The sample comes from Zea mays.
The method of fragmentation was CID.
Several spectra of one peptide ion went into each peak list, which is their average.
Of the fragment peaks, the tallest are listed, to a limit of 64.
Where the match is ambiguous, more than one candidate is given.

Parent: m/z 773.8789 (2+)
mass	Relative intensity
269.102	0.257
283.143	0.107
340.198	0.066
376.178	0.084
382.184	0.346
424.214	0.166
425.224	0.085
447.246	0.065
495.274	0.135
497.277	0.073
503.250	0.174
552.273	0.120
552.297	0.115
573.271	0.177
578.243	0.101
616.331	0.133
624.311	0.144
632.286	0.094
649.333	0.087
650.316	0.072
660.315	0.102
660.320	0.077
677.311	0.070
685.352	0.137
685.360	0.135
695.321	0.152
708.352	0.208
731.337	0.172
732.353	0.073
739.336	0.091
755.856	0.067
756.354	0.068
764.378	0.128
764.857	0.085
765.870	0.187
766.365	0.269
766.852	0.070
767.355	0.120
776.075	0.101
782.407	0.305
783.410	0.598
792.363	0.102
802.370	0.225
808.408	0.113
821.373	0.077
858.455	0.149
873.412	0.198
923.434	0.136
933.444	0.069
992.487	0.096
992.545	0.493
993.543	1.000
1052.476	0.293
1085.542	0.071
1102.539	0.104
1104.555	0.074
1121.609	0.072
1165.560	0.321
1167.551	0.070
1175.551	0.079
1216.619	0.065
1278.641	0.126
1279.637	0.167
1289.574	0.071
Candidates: {"MHIIEDIFVNC(+57.02)R": "99%"}
Theoretical neutral mass: 1545.7432 Da | Bond coverage: 7 of 11
Fragment ions: 269.102: b(2)+, 376.178: internal DIF, 382.184: b(3)+, 495.274: b(4)+, 624.311: b(5)+, 695.321: y(5)+, 708.352: y(11)++, 739.336: b(6)+, 764.857: precursor-H2O++, 808.408: y(6)+, 923.434: y(7)+, 1052.476: y(8)+, 1165.560: y(9)+, 1278.641: y(10)+, 1279.637: y(10)+ 13C